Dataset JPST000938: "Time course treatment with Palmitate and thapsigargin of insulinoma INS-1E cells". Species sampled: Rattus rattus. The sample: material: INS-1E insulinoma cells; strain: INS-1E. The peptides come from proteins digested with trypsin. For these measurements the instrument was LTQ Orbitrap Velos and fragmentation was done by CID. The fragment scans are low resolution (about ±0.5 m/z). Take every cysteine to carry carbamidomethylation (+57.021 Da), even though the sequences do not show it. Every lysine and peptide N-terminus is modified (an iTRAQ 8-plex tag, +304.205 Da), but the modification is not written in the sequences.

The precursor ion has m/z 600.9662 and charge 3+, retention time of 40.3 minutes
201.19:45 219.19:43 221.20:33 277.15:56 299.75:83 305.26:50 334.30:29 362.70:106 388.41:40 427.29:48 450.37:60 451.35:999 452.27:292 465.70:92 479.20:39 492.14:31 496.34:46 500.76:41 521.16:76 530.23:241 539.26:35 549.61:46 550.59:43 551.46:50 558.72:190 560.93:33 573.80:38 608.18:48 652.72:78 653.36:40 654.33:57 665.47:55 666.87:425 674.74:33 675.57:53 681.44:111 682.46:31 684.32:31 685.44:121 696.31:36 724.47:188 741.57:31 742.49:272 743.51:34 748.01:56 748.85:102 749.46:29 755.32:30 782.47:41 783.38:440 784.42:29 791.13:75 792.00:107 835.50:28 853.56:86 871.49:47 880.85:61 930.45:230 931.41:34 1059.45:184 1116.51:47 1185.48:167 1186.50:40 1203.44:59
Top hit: M[Oxidation]SDEFEGSFK (prob. 99%)
Modified residues: oxidation on M1
Precursor mass error: -5.2 ppm
Explained intensity: 57%
Bonds covered: 8 of 9
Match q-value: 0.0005
Protein match: Bcl2-associated agonist of cell death (Bad, O35147)
Residues: 155-164
Neutral mass: 1799.877 Da
Assigned peaks: {"451.35": "y1 +K", "299.75": "y2^2 +F", "685.44": "y3 +S", "742.49": "y4 +G", "871.49": "y5 +E", "539.26": "b2 +M[Oxidation]S", "654.33": "b3 +D", "783.38": "b4 +E", "930.45": "b5 +F", "465.70": "b5^2", "1059.45": "b6 +E", "530.23": "b6^2", "1116.51": "b7 +G", "558.72": "b7^2", "1203.44": "b8 +S", "724.47": "y4-H2O", "853.56": "y5-H2O", "1185.48": "b8-H2O", "743.51": "y4 iso1", "784.42": "b4 iso1", "931.41": "b5 iso1", "1186.50": "b8-H2O iso1"}